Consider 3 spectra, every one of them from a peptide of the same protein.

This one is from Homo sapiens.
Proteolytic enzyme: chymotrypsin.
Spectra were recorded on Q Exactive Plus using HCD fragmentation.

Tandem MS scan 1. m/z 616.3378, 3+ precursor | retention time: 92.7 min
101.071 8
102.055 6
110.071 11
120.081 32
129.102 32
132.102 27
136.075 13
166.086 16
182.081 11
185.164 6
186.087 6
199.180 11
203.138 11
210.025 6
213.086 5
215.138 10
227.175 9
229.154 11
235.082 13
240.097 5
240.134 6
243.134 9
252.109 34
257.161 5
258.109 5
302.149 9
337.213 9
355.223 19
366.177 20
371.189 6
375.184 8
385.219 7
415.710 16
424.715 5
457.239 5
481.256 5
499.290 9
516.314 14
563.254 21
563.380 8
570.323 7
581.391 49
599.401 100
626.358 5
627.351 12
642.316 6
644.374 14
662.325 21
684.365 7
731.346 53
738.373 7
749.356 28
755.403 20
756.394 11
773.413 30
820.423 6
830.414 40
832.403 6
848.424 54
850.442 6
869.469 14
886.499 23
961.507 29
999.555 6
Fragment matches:
132.102  y_1
203.138  y_2
516.314  y_5
644.374  y_6
773.413  y_7
886.499  y_8
252.109  b_2
563.254  b_5
662.325  b_6
749.356  b_7
375.184  b_7++
848.424  b_8
424.715  b_8++
961.507  b_9
481.256  b_9++
371.189  y_4-NH3
499.290  y_5-NH3
627.351  y_6-NH3
755.403  y_7-H2O
756.394  y_7-NH3
869.469  y_8-NH3
235.082  b_2-NH3
731.346  b_7-H2O
366.177  b_7-H2O++
830.414  b_8-H2O
415.710  b_8-H2O++
186.087  int(AN)
199.180  int(IL-CO)
213.086  int(PD)
215.138  int(LE-CO)
227.175  int(IL)
240.097  int(EQ-H2O)
243.134  int(LE)
257.161  int(QK)
258.109  int(EQ)
385.219  int(KANA)
457.239  int(EQKA)
101.071  Q immonium
102.055  E immonium
110.071  H immonium
Peptide matches:
1) NHPDVVSVILEQKANAL	confident

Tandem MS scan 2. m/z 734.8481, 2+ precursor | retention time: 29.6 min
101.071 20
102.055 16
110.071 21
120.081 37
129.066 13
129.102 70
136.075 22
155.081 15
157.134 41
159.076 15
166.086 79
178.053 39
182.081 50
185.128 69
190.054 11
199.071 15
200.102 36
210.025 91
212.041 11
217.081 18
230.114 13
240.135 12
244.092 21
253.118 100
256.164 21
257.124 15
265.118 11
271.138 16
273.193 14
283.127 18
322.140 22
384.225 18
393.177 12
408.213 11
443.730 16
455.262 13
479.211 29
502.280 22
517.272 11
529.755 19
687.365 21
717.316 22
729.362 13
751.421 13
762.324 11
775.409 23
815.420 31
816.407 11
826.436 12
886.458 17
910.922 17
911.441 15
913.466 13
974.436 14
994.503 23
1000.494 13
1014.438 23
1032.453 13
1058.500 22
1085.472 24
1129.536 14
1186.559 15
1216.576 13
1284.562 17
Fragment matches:
166.086  y_1
253.118  y_2
1014.438  y_9
1085.472  y_10
1284.562  y_12
185.128  b_2
256.164  b_3
384.225  b_4
455.262  b_5
826.436  b_8
913.466  b_9
1000.494  b_10
1216.576  b_12
157.134  a_2
271.138  int(AAQ)
101.071  Q immonium
102.055  E immonium
120.081  F immonium
Peptide matches:
1) LAAQANKESSSESF	confident
Another precursor seems to contribute: RM(ox)VVGGAQAGDAGTY (2+), giving y_1 182.081, y_2 283.127, b_4 502.280, b_8 815.420, b_9 886.458, b_11 1058.500, b_12 1129.536, b_13 1186.559

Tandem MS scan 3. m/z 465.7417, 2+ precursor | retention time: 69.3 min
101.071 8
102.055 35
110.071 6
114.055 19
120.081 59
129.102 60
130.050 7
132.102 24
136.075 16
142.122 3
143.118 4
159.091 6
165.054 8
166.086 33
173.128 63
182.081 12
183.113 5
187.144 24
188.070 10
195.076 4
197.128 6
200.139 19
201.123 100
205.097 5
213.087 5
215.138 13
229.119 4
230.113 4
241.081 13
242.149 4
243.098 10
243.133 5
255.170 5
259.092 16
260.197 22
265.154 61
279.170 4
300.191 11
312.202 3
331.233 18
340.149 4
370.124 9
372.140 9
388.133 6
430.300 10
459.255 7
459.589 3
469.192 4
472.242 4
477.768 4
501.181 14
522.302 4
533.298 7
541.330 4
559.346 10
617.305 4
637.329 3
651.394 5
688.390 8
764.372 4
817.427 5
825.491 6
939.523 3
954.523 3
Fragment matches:
132.102  y_1
260.197  y_2
331.233  y_3
430.300  y_4
559.346  y_5
688.390  y_6
817.427  y_7
114.055  b_1
243.098  b_2
372.140  b_3
501.181  b_4
541.330  y_5-H2O
102.055  E immonium
Peptide matches:
1) (ac)-AEEEVAKL	confident

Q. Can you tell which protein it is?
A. Rabankyrin-5 (ANKFY1, Q9P2R3).

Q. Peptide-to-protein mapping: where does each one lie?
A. AEEEVAKL (2-9), LAAQANKESSSESF (37-50), NHPDVVSVILEQKANAL (554-570).

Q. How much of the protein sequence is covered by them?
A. Of 1169 residues, they cover 39 (3%).